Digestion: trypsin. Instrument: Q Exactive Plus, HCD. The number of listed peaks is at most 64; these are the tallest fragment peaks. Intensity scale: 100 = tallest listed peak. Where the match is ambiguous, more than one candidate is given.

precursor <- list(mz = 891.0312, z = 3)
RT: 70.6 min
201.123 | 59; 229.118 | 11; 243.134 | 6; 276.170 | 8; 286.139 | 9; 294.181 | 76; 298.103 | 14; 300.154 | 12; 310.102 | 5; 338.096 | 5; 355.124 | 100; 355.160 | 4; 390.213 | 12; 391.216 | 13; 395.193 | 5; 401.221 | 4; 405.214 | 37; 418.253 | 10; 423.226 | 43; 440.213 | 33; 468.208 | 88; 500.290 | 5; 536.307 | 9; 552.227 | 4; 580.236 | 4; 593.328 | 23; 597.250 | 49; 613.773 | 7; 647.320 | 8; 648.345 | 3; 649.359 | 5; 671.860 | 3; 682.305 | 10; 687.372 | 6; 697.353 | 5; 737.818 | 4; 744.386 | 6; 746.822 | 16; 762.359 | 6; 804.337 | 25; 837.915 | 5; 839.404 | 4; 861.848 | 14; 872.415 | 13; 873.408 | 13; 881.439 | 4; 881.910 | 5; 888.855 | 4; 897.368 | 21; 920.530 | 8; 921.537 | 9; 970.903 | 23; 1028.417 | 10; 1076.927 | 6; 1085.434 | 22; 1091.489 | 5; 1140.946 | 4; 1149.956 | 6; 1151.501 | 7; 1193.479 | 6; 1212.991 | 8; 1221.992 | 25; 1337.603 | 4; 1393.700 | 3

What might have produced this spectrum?
- DIGSENDFADDEHSTFEDNDSRR: 0.99

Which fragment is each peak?
201.123 a2; 229.118 b2; 286.139 b3; 355.160 b4-18; 401.221 y3-17; 418.253 y3; 613.773 y10^2+; 647.320 y5; 682.305 y11^2+; 737.818 y12-18^2+; 746.822 y12^2+; 804.337 y13^2+; 861.848 y14^2+; 888.855 y15-17^2+; 897.368 y15^2+; 970.903 y16^2+; 1028.417 y17^2+; 1076.927 y18-17^2+; 1085.434 y18^2+; 1140.946 y19-18^2+; 1149.956 y19^2+; 1193.479 y20^2+; 1212.991 y21-18^2+; 1221.992 y21^2+

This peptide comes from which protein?
Sodium channel protein type 2 subunit alpha (Scn2a, B1AWN6), residues 586 to 608.

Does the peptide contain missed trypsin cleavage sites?
1 in total, after R22.

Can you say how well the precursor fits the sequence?
theoretical_mz=891.0307; error=+0.6 ppm.

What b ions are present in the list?
b2 and b3.